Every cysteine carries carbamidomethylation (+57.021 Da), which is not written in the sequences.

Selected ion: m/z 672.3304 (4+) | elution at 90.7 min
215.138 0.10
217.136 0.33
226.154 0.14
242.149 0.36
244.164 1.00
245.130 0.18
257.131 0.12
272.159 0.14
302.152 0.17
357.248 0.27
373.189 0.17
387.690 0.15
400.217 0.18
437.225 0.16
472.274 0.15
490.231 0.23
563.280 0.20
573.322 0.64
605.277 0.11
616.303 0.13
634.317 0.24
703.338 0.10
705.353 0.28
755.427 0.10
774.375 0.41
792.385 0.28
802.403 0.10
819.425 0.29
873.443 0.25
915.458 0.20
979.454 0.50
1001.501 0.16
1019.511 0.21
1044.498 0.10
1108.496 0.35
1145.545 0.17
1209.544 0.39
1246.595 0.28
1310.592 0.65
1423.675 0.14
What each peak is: {"215.138": "int IT", "217.136": "int LM-CO", "226.154": "y2-H2O", "242.149": "int LQ", "244.164": "y2", "245.130": "int LM", "272.159": "b3", "302.152": "int GLM", "357.248": "y3", "373.189": "int AGLM", "400.217": "b4", "472.274": "y4", "490.231": "y8²⁺", "563.280": "b5", "573.322": "y5", "605.277": "y10²⁺", "616.303": "b6-H2O", "634.317": "b6", "703.338": "y12-H2O²⁺", "705.353": "b7", "755.427": "y7-CH4SO", "774.375": "b8-H2O", "792.385": "b8", "802.403": "y7-NH3", "819.425": "y7", "873.443": "b9-H2O", "915.458": "y8-CH4SO", "979.454": "y8", "1001.501": "b11-H2O", "1019.511": "b11", "1044.498": "y9-CH4SO", "1108.496": "y9", "1145.545": "y10-CH4SO", "1209.544": "y10", "1246.595": "y11-CH4SO", "1310.592": "y11", "1423.675": "y12"}
Proposed sequence: SALQYAASVAGLMITTECM[+15.9949]VTDLPK
Match probability: 99%
PTMs: oxidation on M19
Formula: C115H192N28O39S3
Calculated mass: 2685.3064 Da
Precursor mass error: -5.2 ppm
Explained intensity: 96%
Cleavages seen: 17 of 24
Precursor neutral mass: 2685.292 Da
Order not shown by the fragments: S1-L3, V9-G11, L12-M13, M19-V20, P24-K25

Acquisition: The digest was prepared with trypsin. Run on Orbitrap Fusion Lumos, fragmented with HCD.